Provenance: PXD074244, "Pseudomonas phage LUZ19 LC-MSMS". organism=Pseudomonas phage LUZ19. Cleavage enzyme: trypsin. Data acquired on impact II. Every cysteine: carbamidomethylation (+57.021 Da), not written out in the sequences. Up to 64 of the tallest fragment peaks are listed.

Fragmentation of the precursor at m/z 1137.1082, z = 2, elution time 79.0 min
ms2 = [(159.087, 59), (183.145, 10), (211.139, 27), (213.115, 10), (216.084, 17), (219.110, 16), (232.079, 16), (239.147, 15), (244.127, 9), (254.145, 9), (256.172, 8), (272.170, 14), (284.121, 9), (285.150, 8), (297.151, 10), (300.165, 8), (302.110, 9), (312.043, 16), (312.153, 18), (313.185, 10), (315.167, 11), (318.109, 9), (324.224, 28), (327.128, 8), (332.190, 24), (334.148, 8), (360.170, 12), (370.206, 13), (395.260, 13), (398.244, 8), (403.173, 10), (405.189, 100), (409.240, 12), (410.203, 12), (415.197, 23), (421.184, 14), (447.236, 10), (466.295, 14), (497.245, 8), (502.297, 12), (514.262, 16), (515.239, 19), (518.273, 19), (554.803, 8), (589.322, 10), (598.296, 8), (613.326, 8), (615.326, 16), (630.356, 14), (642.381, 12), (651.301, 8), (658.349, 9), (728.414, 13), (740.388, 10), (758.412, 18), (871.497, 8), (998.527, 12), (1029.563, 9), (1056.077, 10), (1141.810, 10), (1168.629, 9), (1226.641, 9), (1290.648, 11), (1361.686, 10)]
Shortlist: {"AFWLPLLAAGGM(ox)SALQQGLANK": "99%"}
Theoretical neutral mass: 2272.2038 Da | Mass error: -0.9 ppm | Share of listed intensity explained: 40% | Cleavages seen: 13 of 21 | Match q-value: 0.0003 | Protein's organism: Pseudomonas phage
Labelled peaks: y3 332.190; y5 502.297; y6 630.356; y7 758.412; y8 871.497; y10 1029.563; y13 1290.648; y14 1361.686; b2 219.110; b3 405.189; b4 518.273; b5 615.326; b6 728.414; y2-NH3 244.127; y3-NH3 315.167; y6-NH3 613.326; b12-H2O 1226.641; internal ALQ 313.185; internal LPL 324.224; internal LQQ 370.206; internal FWL 447.236